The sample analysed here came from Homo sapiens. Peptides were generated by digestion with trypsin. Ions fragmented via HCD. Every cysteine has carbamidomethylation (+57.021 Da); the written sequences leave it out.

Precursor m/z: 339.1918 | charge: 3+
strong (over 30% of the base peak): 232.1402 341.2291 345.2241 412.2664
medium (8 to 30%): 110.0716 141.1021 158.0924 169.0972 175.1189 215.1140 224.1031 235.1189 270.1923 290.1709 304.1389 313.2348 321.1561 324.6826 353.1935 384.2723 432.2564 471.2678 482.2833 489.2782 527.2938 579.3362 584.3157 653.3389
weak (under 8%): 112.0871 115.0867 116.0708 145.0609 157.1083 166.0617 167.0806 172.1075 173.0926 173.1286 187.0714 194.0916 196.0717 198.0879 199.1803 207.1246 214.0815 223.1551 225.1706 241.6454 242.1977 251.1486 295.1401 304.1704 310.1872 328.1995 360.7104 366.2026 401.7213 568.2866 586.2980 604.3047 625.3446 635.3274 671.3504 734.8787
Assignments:
y1: 175.1189
y2: 232.1402
y3: 345.2241
y4: 432.2564
y5: 489.2782
y6: 604.3047
b2: 270.1923
b3: 341.2291
b4: 412.2664
b5: 527.2938
b6: 584.3157
b7: 671.3504
y1-18: 157.1083
y1-17: 158.0924
y2-17: 215.1140
y3-17: 328.1995
y5-18: 471.2678
y6-18: 586.2980
b7-18: 653.3389
a2: 242.1977
a3: 313.2348
a4: 384.2723
int. GS: 145.0609
int. AD: 187.0714
immonium R-17: 112.0871
Potential peptides:
#1 RLAADGSLGR: confident, 99%
Modifications: none
Molecular formula: C41H74N16O14
Backbone bonds with an ion: 8 of 9
Species: Homo sapiens
Measured neutral mass: 1014.554 Da
Order not shown by the fragments: R1-L2